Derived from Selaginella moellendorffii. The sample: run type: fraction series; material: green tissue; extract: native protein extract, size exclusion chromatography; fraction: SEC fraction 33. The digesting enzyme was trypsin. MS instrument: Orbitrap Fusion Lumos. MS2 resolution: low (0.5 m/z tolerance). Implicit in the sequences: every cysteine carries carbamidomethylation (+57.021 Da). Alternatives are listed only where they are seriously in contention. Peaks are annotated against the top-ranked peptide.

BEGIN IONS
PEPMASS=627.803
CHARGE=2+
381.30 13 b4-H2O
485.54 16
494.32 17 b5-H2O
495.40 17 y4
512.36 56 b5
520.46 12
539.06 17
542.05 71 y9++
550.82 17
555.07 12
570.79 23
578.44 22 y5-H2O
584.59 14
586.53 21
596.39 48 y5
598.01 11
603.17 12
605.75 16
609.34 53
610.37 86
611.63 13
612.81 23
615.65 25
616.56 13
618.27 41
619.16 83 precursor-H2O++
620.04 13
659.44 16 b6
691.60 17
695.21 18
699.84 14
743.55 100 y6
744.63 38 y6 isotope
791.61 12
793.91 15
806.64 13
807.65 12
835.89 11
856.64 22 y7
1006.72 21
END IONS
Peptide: DGPELFTFNSK, confident, 99%
PTMs: none | Chemical formula: C57H83N13O19 | Theoretical neutral mass: 1253.5928 Da | Intensity explained: 47% | Bond coverage: 5 of 10 | Neutral mass: 1253.591 Da | Residues whose order the peaks leave open: D1-G2, P3-E4, F8-K11